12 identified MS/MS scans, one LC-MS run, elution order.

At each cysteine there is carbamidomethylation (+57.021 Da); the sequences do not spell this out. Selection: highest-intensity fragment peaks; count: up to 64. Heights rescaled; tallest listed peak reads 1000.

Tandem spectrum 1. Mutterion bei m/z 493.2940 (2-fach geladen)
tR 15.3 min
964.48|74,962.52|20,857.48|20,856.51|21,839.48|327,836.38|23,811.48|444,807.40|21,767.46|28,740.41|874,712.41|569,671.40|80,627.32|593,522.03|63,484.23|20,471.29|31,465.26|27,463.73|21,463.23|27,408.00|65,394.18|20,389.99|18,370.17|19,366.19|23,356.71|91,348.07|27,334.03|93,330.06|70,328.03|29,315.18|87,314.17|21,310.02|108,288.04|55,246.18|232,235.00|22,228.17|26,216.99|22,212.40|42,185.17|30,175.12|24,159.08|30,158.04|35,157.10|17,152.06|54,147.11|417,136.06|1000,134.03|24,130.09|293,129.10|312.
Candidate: TGRPSAGIVK
Certainty: secure
Other possibilities: none found
Share of listed intensity explained: 65%
Bond coverage: 5 of 9
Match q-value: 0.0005
Neutral mass: 984.573 Da
Labelled peaks:
m/z 147.11: y1
m/z 246.18: y2
m/z 671.40: y7
m/z 159.08: b2
m/z 315.18: b3
m/z 627.32: b7
m/z 314.17: b7²⁺
m/z 740.41: b8
m/z 839.48: b9
m/z 129.10: y1-H2O
m/z 130.09: y1-NH3
m/z 228.17: y2-H2O
m/z 712.41: a8
m/z 811.48: a9

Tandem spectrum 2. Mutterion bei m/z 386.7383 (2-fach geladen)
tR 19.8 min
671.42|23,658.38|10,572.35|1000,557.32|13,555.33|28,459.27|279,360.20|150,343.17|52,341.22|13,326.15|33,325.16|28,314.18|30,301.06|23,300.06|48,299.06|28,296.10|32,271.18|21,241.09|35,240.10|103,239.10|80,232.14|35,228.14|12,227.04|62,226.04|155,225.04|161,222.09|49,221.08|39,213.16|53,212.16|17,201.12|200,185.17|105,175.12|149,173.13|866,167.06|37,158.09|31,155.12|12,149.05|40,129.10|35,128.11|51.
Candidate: TVLVQGR
Certainty: secure
Other possibilities: none found
Share of listed intensity explained: 72%
Bond coverage: 6 of 6
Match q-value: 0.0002
Neutral mass: 771.462 Da
Labelled peaks:
m/z 175.12: y1
m/z 232.14: y2
m/z 360.20: y3
m/z 459.27: y4
m/z 572.35: y5
m/z 671.42: y6
m/z 201.12: b2
m/z 158.09: y1-NH3
m/z 343.17: y3-NH3
m/z 555.33: y5-NH3
m/z 173.13: a2
m/z 185.17: internal VL-CO
m/z 213.16: internal VL
m/z 228.14: internal VQ
m/z 341.22: internal LVQ

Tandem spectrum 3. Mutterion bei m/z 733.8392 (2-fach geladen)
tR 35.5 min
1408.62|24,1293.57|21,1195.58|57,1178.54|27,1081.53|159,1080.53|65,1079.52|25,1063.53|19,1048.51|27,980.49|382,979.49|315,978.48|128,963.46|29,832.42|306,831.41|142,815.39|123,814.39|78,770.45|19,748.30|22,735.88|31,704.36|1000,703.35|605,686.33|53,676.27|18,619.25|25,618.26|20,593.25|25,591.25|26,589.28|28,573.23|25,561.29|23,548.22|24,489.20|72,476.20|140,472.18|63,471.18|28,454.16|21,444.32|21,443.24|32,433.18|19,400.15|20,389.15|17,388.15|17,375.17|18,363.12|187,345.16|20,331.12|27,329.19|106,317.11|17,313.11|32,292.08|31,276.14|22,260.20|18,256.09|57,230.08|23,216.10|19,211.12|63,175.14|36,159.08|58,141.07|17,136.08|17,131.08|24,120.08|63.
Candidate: ASDNTFQPYNGPR
Certainty: secure
Other possibilities: none found
Share of listed intensity explained: 32%
Bond coverage: 7 of 12
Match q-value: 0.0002
Neutral mass: 1465.664 Da
Labelled peaks:
m/z 329.19: y3
m/z 443.24: y4
m/z 703.35: y6
m/z 831.41: y7
m/z 978.48: y8
m/z 1079.52: y9
m/z 159.08: b2
m/z 388.15: b4
m/z 489.20: b5
m/z 589.28: y5-NH3
m/z 686.33: y6-NH3
m/z 814.39: y7-NH3
m/z 141.07: b2-H2O
m/z 256.09: b3-H2O
m/z 471.18: b5-H2O
m/z 618.26: b6-H2O
m/z 131.08: a2
m/z 313.11: internal DNT-H2O
m/z 317.11: internal SDN
m/z 331.12: internal DNT
m/z 375.17: internal PYN
m/z 120.08: imm F
m/z 136.08: imm Y

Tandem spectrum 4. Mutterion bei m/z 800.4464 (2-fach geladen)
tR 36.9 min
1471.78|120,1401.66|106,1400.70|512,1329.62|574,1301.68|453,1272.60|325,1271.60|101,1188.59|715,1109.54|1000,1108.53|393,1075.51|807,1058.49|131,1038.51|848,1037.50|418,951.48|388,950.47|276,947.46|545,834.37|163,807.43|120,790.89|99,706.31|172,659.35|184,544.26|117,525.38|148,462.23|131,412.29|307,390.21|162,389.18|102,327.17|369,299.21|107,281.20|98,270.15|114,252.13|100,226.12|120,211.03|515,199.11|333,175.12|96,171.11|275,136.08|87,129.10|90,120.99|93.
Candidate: KAVLLQLQSNDQSR
Certainty: secure
Other possibilities: none found
Share of listed intensity explained: 34%
Bond coverage: 9 of 13
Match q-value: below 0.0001
Neutral mass: 1598.878 Da
Labelled peaks:
m/z 175.12: y1
m/z 390.21: y3
m/z 706.31: y6
m/z 834.37: y7
m/z 947.46: y8
m/z 1075.51: y9
m/z 1188.59: y10
m/z 1301.68: y11
m/z 1471.78: y13
m/z 299.21: b3
m/z 412.29: b4
m/z 525.38: b5
m/z 1058.49: y9-NH3
m/z 281.20: b3-H2O
Further peaks fit a co-eluting peptide: TPAGYASGSFGPTTAGR (2+), giving b2 199.11, b3 270.15, b4 327.17, y7 659.35, y10 950.47, y11 1037.50, y12 1108.53, y13 1271.60

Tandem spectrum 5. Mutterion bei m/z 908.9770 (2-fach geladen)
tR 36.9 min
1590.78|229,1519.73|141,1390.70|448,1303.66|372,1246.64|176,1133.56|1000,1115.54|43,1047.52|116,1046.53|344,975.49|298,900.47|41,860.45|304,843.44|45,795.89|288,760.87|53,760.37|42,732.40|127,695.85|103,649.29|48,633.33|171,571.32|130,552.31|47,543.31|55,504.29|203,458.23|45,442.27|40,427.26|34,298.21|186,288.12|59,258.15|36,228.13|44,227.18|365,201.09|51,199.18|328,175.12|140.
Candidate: LLAESGLSADQVEGSGKR
Certainty: secure
Other possibilities: none found
Share of listed intensity explained: 95%
Bond coverage: 13 of 17
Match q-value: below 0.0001
Neutral mass: 1815.939 Da
Labelled peaks:
m/z 175.12: y1
m/z 504.29: y5
m/z 633.33: y6
m/z 732.40: y7
m/z 860.45: y8
m/z 975.49: y9
m/z 1046.53: y10
m/z 1133.56: y11
m/z 1246.64: y12
m/z 1303.66: y13
m/z 1390.70: y14
m/z 695.85: y14²⁺
m/z 1519.73: y15
m/z 760.37: y15²⁺
m/z 1590.78: y16
m/z 795.89: y16²⁺
m/z 227.18: b2
m/z 298.21: b3
m/z 427.26: b4
m/z 571.32: b6
m/z 843.44: y8-NH3
m/z 1115.54: y11-H2O
m/z 199.18: a2
m/z 543.31: a6
m/z 900.47: prec-NH3²⁺
m/z 201.09: internal AE
m/z 228.13: internal QV
m/z 258.15: internal SGL
m/z 288.12: internal AES
m/z 760.87: y15²⁺ M+1

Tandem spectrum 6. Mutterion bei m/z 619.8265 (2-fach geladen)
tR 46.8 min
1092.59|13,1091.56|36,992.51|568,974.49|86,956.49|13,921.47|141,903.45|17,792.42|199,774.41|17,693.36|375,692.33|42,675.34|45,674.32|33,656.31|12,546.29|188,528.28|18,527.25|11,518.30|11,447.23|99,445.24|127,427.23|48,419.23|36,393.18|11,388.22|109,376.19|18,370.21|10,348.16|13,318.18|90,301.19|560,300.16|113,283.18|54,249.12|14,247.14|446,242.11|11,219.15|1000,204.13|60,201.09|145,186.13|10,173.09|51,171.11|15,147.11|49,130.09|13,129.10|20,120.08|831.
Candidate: LGFEMAKSLDK
Certainty: probable
Other possibilities: none found
Share of listed intensity explained: 26%
Bond coverage: 4 of 10
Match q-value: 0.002
Neutral mass: 1237.638 Da
Labelled peaks:
m/z 147.11: y1
m/z 792.42: y7
m/z 921.47: y8
m/z 171.11: b2
m/z 318.18: b3
m/z 447.23: b4
m/z 129.10: y1-H2O
m/z 130.09: y1-NH3
m/z 774.41: y7-H2O
m/z 903.45: y8-H2O
m/z 419.23: a4
m/z 120.08: imm F

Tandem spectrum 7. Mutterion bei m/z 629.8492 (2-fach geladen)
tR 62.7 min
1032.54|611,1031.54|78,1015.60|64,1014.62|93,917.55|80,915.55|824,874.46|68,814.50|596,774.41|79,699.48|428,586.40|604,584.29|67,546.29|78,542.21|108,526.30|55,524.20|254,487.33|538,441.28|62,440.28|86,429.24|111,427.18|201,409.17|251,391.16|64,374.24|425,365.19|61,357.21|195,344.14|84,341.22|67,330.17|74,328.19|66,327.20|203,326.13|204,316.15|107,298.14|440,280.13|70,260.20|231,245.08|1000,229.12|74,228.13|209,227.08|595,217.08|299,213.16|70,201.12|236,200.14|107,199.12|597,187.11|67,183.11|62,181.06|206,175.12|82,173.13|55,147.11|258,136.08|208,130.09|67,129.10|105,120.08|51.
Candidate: EDVTDIVLNIK
Certainty: secure
Other possibilities: none found
Share of listed intensity explained: 65%
Bond coverage: 9 of 10
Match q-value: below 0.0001
Neutral mass: 1257.684 Da
Labelled peaks:
m/z 147.11: y1
m/z 260.20: y2
m/z 374.24: y3
m/z 487.33: y4
m/z 586.40: y5
m/z 699.48: y6
m/z 814.50: y7
m/z 915.55: y8
m/z 1014.62: y9
m/z 245.08: b2
m/z 344.14: b3
m/z 129.10: y1-H2O
m/z 130.09: y1-NH3
m/z 357.21: y3-NH3
m/z 326.13: b3-H2O
m/z 427.18: b4-H2O
m/z 542.21: b5-H2O
m/z 217.08: a2
m/z 316.15: a3
m/z 173.13: internal VT-CO
m/z 183.11: internal VT-H2O
m/z 200.14: internal LN-CO
m/z 201.12: internal VT
m/z 213.16: internal IV
m/z 228.13: internal LN
m/z 229.12: internal DI
m/z 327.20: internal VLN
m/z 328.19: internal DIV
m/z 330.17: internal TDI
m/z 341.22: internal LNI
m/z 429.24: internal VTDI
m/z 440.28: internal IVLN

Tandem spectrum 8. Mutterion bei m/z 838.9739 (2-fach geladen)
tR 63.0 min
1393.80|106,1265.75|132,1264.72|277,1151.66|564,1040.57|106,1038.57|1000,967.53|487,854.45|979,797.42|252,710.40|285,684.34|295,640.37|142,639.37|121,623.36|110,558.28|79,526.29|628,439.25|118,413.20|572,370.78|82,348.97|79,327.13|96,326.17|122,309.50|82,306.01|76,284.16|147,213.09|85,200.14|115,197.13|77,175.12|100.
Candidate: SPVELIAIGIGHDVTR
Certainty: secure
Other possibilities: none found
Share of listed intensity explained: 79%
Bond coverage: 9 of 15
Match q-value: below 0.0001
Neutral mass: 1675.933 Da
Labelled peaks:
m/z 175.12: y1
m/z 684.34: y6
m/z 797.42: y7
m/z 854.45: y8
m/z 967.53: y9
m/z 1038.57: y10
m/z 1151.66: y11
m/z 284.16: b3
m/z 413.20: b4
m/z 526.29: b5
m/z 639.37: b6
m/z 710.40: b7
m/z 197.13: internal PV
m/z 326.17: internal PVE
m/z 439.25: internal PVEL

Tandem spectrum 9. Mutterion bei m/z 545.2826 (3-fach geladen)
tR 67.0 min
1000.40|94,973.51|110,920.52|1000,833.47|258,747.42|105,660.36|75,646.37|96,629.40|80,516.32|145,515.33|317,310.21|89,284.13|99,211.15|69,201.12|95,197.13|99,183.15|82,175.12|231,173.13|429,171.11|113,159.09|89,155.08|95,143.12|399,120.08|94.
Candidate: SIIDMTPETMGALVR
Certainty: probable
Other possibilities: none found
Share of listed intensity explained: 32%
Bond coverage: 6 of 14
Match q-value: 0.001
Neutral mass: 1632.826 Da
Labelled peaks:
m/z 175.12: y1
m/z 515.33: y5
m/z 646.37: y6
m/z 747.42: y7
m/z 973.51: y9
m/z 201.12: b2
m/z 173.13: a2

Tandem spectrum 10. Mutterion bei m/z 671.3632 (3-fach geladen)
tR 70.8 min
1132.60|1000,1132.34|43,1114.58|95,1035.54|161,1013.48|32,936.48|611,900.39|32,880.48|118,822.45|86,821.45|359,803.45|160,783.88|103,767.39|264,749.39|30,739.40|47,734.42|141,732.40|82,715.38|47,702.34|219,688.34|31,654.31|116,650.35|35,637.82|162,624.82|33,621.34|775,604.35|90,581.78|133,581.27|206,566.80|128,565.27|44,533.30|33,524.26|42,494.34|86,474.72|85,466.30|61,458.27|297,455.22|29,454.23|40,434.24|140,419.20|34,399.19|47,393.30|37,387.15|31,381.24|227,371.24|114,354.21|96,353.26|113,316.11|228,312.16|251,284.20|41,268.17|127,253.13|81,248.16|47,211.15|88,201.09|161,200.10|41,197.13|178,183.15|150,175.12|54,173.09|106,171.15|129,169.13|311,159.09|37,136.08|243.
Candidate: AEDAPIGLIPVDSLYSPVR
Certainty: secure
Other possibilities: none found
Share of listed intensity explained: 72%
Bond coverage: 14 of 18
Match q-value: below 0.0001
Neutral mass: 2011.068 Da
Labelled peaks:
m/z 175.12: y1
m/z 371.24: y3
m/z 458.27: y4
m/z 621.34: y5
m/z 734.42: y6
m/z 821.45: y7
m/z 936.48: y8
m/z 1035.54: y9
m/z 1132.60: y10
m/z 566.80: y10²⁺
m/z 201.09: b2
m/z 316.11: b3
m/z 387.15: b4
m/z 654.31: b7
m/z 767.39: b8
m/z 880.48: b9
m/z 354.21: y3-NH3
m/z 803.45: y7-H2O
m/z 1114.58: y10-H2O
m/z 749.39: b8-H2O
m/z 173.09: a2
m/z 169.13: internal PV-CO
m/z 183.15: internal PI-CO
m/z 197.13: internal PV
m/z 211.15: internal PI
m/z 268.17: internal PIG
m/z 284.20: internal IGL
m/z 312.16: internal PVD
m/z 399.19: internal PVDS
m/z 494.34: internal PIGLI
m/z 136.08: imm Y

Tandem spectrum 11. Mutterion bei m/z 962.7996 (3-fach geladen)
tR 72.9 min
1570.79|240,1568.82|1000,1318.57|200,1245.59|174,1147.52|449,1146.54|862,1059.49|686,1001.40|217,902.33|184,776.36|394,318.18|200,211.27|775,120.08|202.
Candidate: FGIADEDGNYHVPLLVSPWSYSTYR
Certainty: probable
Other possibilities: none found
Share of listed intensity explained: 67%
Bond coverage: 6 of 24
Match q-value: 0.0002
Neutral mass: 2885.377 Da
Labelled peaks:
m/z 776.36: y6
m/z 1059.49: y8
m/z 1146.54: y9
m/z 1245.59: y10
m/z 1568.82: y13
m/z 318.18: b3
m/z 1318.57: b12
m/z 120.08: imm F

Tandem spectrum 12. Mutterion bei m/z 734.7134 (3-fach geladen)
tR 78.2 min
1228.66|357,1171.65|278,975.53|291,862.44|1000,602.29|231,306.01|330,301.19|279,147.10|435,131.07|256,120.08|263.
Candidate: ATNATPSLSMGPVLFLWDGPK
Certainty: probable
Other possibilities: none found
Share of listed intensity explained: 73%
Bond coverage: 6 of 20
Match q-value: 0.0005
Neutral mass: 2201.118 Da
Labelled peaks:
m/z 301.19: y3
m/z 602.29: y5
m/z 862.44: y7
m/z 975.53: y8
m/z 1171.65: y10
m/z 1228.66: y11
m/z 120.08: imm F

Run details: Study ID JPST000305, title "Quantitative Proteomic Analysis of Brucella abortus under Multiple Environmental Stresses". The sample was sourced from Brucella abortus. Experimental condition: strain: 104-M; material: cells. Digestion was done with trypsin. Mass spectrometer used: Q Exactive.